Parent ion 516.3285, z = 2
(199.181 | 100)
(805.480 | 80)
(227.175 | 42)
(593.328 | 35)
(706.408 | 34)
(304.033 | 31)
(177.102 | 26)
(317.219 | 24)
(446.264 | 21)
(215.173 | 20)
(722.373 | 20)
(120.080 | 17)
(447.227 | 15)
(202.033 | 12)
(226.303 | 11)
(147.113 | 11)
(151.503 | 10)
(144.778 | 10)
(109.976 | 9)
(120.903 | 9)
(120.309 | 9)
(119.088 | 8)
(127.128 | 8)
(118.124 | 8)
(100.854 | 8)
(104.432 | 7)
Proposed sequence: LLVLFEGLK (confidence 99%)
Modified residues: none | Monoisotopic mass: 1030.6427 Da | Precursor mass error: -0.2 ppm | Backbone bonds with an ion: 6 of 8 | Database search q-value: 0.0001
Fragment matches: 120.080: imm. F, 147.113: y1, 199.181: a2, 227.175: b2, 317.219: y3, 446.264: y4, 447.227: internal LFEG, 593.328: y5, 706.408: y6, 805.480: y7

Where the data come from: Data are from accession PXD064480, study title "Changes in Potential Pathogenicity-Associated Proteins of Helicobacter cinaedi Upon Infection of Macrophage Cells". The material is from Helicobacter cinaedi CCUG 18818 = ATCC BAA-847. Conditions of this sample: strain: ATCC BAA-847. Protease used: trypsin. For these measurements the instrument was Q Exactive HF.